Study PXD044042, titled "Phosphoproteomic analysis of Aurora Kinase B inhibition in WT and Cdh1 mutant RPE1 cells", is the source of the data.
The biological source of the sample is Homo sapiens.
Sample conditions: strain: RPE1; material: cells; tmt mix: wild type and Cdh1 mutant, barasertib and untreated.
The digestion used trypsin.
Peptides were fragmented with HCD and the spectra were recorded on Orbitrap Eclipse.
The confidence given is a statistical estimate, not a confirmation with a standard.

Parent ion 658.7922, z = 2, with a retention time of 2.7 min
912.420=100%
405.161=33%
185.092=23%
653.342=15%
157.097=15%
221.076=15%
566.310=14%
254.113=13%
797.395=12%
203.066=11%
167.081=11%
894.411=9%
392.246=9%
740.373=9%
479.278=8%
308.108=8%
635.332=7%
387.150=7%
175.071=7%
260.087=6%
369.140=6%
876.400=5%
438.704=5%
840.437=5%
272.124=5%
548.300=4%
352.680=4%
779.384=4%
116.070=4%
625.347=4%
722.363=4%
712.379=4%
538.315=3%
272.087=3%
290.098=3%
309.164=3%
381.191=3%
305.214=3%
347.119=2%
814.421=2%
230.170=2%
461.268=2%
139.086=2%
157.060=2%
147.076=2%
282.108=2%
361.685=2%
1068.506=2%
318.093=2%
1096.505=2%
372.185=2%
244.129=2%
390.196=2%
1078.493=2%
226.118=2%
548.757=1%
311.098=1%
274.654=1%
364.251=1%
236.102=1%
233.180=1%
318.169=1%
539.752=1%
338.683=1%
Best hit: (tmtpro)-SSSSSGDPSSD (confident, 99%)
Modified residues: a TMTpro tag on the N-terminus; Intensity explained: 85%; From protein: Fos-related antigen 1 (FOSL1, P15407); Protein positions: 251-261; Taxon: Homo sapiens; Order not shown by the fragments: S10-D11
Assigned peaks: 221.076 y_2, 308.108 y_3, 405.161 y_4, 392.246 b_1, 479.278 b_2, 566.310 b_3, 653.342 b_4, 740.373 b_5, 797.395 b_6, 912.420 b_7, 1096.505 b_9, 203.066 y_2-H2O, 290.098 y_3-H2O, 387.150 y_4-H2O, 461.268 b_2-H2O, 548.300 b_3-H2O, 635.332 b_4-H2O, 722.363 b_5-H2O, 779.384 b_6-H2O, 894.411 b_7-H2O, 1078.493 b_9-H2O, 364.251 a_1, 538.315 a_3, 625.347 a_4, 712.379 a_5, 1068.506 a_9, 147.076 int SS-CO, 157.060 int SS-H2O, 157.097 int PS-CO, 167.081 int PS-H2O, 175.071 int SS, 185.092 int PS, 254.113 int PSS-H2O, 260.087 int SGD, 272.124 int PSS, 347.119 int SSGD, 305.214 tag ion